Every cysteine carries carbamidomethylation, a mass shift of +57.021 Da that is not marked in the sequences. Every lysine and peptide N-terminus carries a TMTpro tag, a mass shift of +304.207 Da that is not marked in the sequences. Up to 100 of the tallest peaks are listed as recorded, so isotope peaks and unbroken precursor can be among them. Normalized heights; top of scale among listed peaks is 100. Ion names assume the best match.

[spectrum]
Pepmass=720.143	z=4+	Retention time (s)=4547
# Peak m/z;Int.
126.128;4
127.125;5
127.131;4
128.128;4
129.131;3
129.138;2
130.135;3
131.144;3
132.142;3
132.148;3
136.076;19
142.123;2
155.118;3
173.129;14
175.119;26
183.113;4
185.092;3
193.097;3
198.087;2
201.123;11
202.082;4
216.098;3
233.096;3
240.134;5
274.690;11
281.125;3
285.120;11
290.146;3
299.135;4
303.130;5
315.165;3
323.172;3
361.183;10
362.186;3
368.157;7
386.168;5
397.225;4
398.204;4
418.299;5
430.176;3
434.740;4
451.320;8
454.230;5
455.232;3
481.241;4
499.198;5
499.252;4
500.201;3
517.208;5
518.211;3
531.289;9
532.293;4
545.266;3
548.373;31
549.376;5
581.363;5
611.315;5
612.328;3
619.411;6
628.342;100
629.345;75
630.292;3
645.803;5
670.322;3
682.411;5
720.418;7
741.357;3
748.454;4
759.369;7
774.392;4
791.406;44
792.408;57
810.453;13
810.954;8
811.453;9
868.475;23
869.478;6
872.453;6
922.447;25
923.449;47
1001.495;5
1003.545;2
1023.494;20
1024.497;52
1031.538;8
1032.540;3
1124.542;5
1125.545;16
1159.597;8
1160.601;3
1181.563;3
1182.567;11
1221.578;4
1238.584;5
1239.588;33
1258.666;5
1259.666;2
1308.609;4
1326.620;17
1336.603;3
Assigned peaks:
y1 451.320
y2 548.373
y2++ 274.690
y3 619.411
y4 748.454
y13++ 810.453
b1 418.299
b2 581.363
b3 682.411
b5 868.475
b6 1031.538
b7 1159.597
b8 1258.666
a6 1003.545
imm Y 136.076
reporter 126.128
reporter 127.125
reporter 127.131
reporter 128.128
reporter 129.131
reporter 129.138
reporter 130.135
reporter 131.144
reporter 132.142
reporter 132.148
y2 iso1 549.376
y13++ iso1 810.954
y13++ iso2 811.453
b5 iso1 869.478
b6 iso1 1032.540
b7 iso1 1160.601
b8 iso1 1259.666
Suggested sequence: LYTEGYQVPPGATYTAIEAPK
Chance of being right: 0.99
Modifications: only the fixed ones
Chemical formula: C121[13C]14H207N25[15N]4O39
Matched intensity: 23%
Bond coverage: 11 of 20
Species: Mus musculus
Observed mass: 2876.543 Da
Stretches of unproven order: E4-G5, P9-I17

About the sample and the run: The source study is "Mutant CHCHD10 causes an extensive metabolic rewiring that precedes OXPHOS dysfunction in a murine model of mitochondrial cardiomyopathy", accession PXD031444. Source species: Mus musculus. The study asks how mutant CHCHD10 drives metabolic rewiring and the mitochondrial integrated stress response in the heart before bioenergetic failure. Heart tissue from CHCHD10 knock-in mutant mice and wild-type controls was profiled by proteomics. Recorded for this sample: material: heart. Digest: trypsin. These are HCD spectra acquired on Orbitrap Fusion Lumos.